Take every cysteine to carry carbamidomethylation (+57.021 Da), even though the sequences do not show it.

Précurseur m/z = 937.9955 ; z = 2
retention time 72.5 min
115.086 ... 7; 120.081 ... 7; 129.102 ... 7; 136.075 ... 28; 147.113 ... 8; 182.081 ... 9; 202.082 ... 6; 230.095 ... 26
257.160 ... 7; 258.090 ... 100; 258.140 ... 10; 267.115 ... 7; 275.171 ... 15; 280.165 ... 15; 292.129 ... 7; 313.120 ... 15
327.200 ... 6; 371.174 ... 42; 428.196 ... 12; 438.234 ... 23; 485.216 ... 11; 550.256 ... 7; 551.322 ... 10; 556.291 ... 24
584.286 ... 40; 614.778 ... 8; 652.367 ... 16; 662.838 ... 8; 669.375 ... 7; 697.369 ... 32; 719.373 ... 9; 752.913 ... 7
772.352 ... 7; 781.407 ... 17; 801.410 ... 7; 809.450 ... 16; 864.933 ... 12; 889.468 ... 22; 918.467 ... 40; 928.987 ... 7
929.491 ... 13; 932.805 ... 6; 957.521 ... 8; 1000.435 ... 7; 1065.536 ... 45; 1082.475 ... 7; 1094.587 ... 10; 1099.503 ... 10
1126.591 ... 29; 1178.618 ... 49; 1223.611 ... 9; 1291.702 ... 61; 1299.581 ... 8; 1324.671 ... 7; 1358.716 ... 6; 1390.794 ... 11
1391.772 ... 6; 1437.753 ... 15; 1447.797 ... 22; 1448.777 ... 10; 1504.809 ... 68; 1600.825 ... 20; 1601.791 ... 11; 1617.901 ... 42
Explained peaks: [(147.11, "y(1) +K"), (275.17, "y(2) +Q"), (438.23, "y(3) +Y"), (551.32, "y(4) +L"), (652.37, "y(5) +T"), (781.41, "y(6) +E"), (918.47, "y(7) +H"), (1065.54, "y(8) +F"), (1178.62, "y(9) +L"), (1291.70, "y(10) +I"), (1447.80, "y(12) +GV"), (1504.81, "y(13) +G"), (752.91, "y(13)^2+"), (1617.90, "y(14) +I"), (809.45, "y(14)^2+"), (889.47, "y(15)^2+ +C"), (258.09, "b(2) +PC"), (371.17, "b(3) +I"), (428.20, "b(4) +G"), (485.22, "b(5) +G"), (584.29, "b(6) +V"), (697.37, "b(7) +I"), (957.52, "b(9) +LF"), (1094.59, "b(10) +H"), (1324.67, "b(12) +ET"), (662.84, "b(12)^2+"), (1437.75, "b(13) +L"), (1600.83, "b(14) +Y"), (864.93, "b(15)^2+ +Q"), (129.10, "y(1)-H2O"), (257.16, "y(2)-H2O"), (230.10, "a(2)"), (556.29, "a(6)"), (669.38, "a(7)"), (928.99, "prec-H2O^2+"), (292.13, "internal YQ"), (327.20, "internal IGGV"), (120.08, "Imm-F"), (136.08, "Imm-Y"), (929.49, "prec-H2O^2+ 13C")]
Interpretation: PCIGGVILFHETLYQK - firm
Chemical formula: C87H135N21O23S
Monoisotopic mass: 1873.9760 Da
Cleavages seen: 15 of 15
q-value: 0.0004
Taxon: Homo sapiens
Neutral mass: 1873.976 Da
Peptide ends: one end was not made by the enzyme

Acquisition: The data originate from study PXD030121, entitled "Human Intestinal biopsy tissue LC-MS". The analysed material came from Homo sapiens. The protein sample was treated with trypsin for digestion. Setup: Orbitrap Exploris 480, HCD.